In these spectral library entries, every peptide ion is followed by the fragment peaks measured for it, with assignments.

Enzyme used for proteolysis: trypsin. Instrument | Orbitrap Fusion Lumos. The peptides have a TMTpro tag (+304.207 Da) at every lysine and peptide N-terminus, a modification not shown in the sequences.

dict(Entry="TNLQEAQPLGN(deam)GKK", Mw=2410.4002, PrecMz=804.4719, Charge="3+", peakList={470.824: (100, "y3^2"), 661.917: (85, "y7^2"), 1089.584: (84, "b7"), 1322.826: (63, "y7"), 961.525: (61, "b6"), 890.489: (52, "b5"), 633.388: (52, "b3"), 761.448: (45, "b4"), 940.642: (43, "y3"), 1127.643: 41, 520.304: (39, "b2"), 1471.768: (30, "b11"), 1112.690: (30, "y5"), 1125.638: 27, 445.748: 27, 556.849: (26, "y5^2"), 785.522: 25, 783.518: 25, 230.170: 22, 798.797: (20, "precursor-NH3^3"), 451.319: (20, "y1"), 1165.702: 19, 528.338: (19, "y4^2"), 381.227: 18, 406.262: (17, "b1"), 1055.667: (17, "y4"), 978.551: 14, 779.505: 14, 1167.708: 14, 1061.591: (13, "a7"), 1119.632: 13, 317.197: 13, 605.394: (13, "a3"), 226.826: 12, 305.214: (12, "whole tag"), 470.323: 12, 717.432: (12, "y8-NH3^2"), 1091.625: 12, 2097.157: 12, 1299.724: (11, "b9")})
Chance of being right: 99%

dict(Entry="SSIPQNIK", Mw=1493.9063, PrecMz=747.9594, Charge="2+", peakList={903.556: (100, "y5"), 592.361: (64, "b3"), 1339.792: 46, 479.277: (41, "b2"), 1338.792: 37, 451.319: (31, "y1"), 564.361: (27, "a3"), 1337.788: 24, 678.445: (15, "y3"), 392.245: (14, "b1"), 574.349: (13, "b3-H2O"), 230.170: 12, 931.514: (12, "b6"), 1044.598: (10, "b7"), 817.472: (9, "b5"), 739.446: (8, "precursor-NH3^2"), 461.267: (7, "b2-H2O"), 1265.747: 7, 340.160: (7, "internal-PQN"), 305.214: (6, "whole tag"), 1321.774: 6, 453.245: (6, "internal-IPQN"), 1016.631: (5, "y6"), 886.531: (5, "y5-NH3"), 674.394: 5, 1103.672: (4, "y7"), 1320.771: 4, 226.829: 4, 738.953: (4, "precursor-H2O^2"), 789.480: (4, "y4-NH3"), 546.354: 4, 226.813: 3, 806.501: (3, "y4"), 1190.704: 3, 599.349: 3, 452.281: (3, "y5^2"), 451.283: (3, "a2"), 388.288: 3, 425.250: 3, 885.545: 2})
Chance of being right: 99%

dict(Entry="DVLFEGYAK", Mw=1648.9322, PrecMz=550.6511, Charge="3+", peakList={632.393: (100, "b3"), 451.319: (74, "y1"), 522.356: (69, "y2"), 519.308: (50, "b2"), 136.075: (44, "Imm-Y"), 120.081: (37, "Imm-F"), 239.094: 35, 779.460: (32, "b4"), 965.524: (26, "b6"), 420.240: (25, "b1"), 742.439: (20, "y4"), 225.042: 20, 299.061: 17, 226.822: 17, 221.083: 13, 295.102: 12, 230.170: 12, 277.118: (11, "internal-FE"), 908.503: (10, "b5"), 685.417: (9, "y3"), 369.121: 8, 305.214: (8, "whole tag"), 388.288: 7, 604.398: (7, "a3"), 334.139: (6, "internal-FEG"), 491.314: (6, "a2"), 751.464: (6, "a4"), 233.180: 4, 631.389: 4, 249.123: (4, "internal-FE-CO"), 871.483: (4, "y5"), 521.354: 4, 355.069: 3, 853.474: (3, "y5-H2O"), 313.113: 3, 450.316: 3, 518.306: 2, 532.377: 2, 548.371: 2, 461.304: 2})
Chance of being right: 99%